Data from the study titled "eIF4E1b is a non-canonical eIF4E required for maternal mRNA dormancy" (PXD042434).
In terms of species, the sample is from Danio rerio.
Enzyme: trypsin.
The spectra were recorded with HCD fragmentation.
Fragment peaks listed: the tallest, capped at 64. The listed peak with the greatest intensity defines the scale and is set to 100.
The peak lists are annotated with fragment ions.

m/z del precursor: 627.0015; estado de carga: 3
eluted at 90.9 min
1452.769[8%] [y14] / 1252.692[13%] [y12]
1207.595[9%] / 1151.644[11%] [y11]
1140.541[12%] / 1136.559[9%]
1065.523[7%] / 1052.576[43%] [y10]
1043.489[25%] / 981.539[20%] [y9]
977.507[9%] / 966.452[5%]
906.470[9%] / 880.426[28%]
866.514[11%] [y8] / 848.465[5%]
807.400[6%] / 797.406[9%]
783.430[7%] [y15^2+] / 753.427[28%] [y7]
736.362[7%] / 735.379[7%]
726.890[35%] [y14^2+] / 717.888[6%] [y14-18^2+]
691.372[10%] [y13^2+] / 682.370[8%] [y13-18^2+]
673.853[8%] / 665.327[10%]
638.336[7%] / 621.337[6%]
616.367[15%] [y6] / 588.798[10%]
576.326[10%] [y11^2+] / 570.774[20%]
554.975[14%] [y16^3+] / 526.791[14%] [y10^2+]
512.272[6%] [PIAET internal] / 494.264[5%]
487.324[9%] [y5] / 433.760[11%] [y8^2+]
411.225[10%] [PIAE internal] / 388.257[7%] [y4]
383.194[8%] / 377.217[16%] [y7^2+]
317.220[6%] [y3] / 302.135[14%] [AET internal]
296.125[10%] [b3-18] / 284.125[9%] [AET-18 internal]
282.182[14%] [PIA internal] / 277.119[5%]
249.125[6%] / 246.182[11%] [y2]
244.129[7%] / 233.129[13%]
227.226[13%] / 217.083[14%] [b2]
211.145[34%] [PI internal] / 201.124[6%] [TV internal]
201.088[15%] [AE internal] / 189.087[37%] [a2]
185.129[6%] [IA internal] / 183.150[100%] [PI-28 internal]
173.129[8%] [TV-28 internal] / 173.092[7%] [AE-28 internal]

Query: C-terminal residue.
Lysine (K).

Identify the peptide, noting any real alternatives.
* DTPIAETVADIHEVAAVK (very high)